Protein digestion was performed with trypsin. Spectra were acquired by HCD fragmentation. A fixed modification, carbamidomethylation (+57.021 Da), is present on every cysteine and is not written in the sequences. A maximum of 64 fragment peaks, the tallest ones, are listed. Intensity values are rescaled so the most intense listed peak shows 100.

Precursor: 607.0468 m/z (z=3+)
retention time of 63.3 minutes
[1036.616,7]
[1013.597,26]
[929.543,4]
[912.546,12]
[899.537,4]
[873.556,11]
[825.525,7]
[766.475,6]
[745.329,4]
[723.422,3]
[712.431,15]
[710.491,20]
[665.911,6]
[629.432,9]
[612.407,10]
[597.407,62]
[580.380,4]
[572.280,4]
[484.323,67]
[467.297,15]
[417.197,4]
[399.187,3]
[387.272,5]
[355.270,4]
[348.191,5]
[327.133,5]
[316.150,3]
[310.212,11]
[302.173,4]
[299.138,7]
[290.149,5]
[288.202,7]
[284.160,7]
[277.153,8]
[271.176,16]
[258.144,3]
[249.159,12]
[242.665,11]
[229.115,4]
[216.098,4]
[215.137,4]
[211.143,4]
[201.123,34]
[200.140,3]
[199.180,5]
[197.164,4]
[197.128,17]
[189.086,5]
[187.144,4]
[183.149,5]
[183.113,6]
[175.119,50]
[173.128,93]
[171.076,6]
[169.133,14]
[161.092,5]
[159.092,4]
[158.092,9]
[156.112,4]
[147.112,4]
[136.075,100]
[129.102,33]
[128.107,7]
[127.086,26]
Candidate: KLITGVK(+43.01)YYILPVIR - 0.90
Modified residues: carbamylation on K7; Theoretical neutral mass: 1818.1131 Da; Error: +3.0 ppm; Explained intensity: 57%; Bonds covered: 10 of 14
What each peak is:
136.075 → Y immonium
158.092 → y(1)-NH3
169.133 → b(3)-H2O²⁺
175.119 → y(1)
183.149 → int. LP-CO
187.144 → int. IT-CO
197.128 → int. PV
211.143 → int. LP
215.137 → int. IT
242.665 → y(4)²⁺
249.159 → int. YI-CO
258.144 → int. TGV
271.176 → y(2)-NH3
277.153 → int. YI
288.202 → y(2)
299.138 → int. YY-CO
310.212 → int. LPV
327.133 → int. YY
355.270 → b(3)
387.272 → y(3)
467.297 → y(4)-NH3
484.323 → y(4)
580.380 → y(5)-NH3
597.407 → y(5)
612.407 → b(6)
710.491 → y(6)
873.556 → y(7)
929.543 → b(8)-NH3
1036.616 → y(8)